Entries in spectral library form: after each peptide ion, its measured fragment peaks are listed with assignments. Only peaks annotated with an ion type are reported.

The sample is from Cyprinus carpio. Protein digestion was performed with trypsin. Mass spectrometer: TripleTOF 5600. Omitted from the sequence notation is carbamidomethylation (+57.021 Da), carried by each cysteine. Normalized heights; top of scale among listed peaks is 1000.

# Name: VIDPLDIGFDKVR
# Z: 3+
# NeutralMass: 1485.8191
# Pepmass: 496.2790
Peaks
175.118 / 121 (y1+)
185.162 / 497 (a2+)
402.275 / 181 (y3+)
441.194 / 369 (internal DPLD)
517.307 / 128 (y4+)
531.809 / 121 (y9++)
580.326 / 503 (y10++)
637.838 / 242 (y11++)
664.366 / 211 (y5+)
721.390 / 1000 (y6+)
834.484 / 572 (y7+)
931.487 / 121 (y8-H2O+)
949.501 / 943 (y8+)
1062.599 / 121 (y9+)
//
Reliability: 99%

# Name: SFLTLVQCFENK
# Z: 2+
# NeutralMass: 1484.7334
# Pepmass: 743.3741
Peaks
120.081 / 514 (imm F)
129.102 / 438 (y1-H2O+)
207.114 / 443 (a2+)
235.107 / 875 (b2+)
261.160 / 438 (y2+)
341.221 / 523 (internal LVQ)
537.270 / 352 (y4+)
808.340 / 694 (y6-NH3+)
825.363 / 604 (y6+)
924.425 / 1000 (y7+)
1037.510 / 804 (y8+)
1138.563 / 771 (y9+)
1233.654 / 342 (y10-H2O+)
//
Reliability: 99%

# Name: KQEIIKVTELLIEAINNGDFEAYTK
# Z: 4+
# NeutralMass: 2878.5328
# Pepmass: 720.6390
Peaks
102.056 / 258 (imm E)
120.081 / 258 (b2-H2O++)
129.101 / 515 (y1-H2O+)
147.113 / 240 (y1+)
248.158 / 570 (y2+)
482.261 / 652 (y4+)
648.399 / 669 (b11++)
740.464 / 352 (b6+)
873.399 / 412 (y7+)
930.420 / 910 (y8+)
1044.455 / 479 (y9+)
1158.507 / 1000 (y10+)
1182.707 / 326 (b10+)
//
Reliability: 99%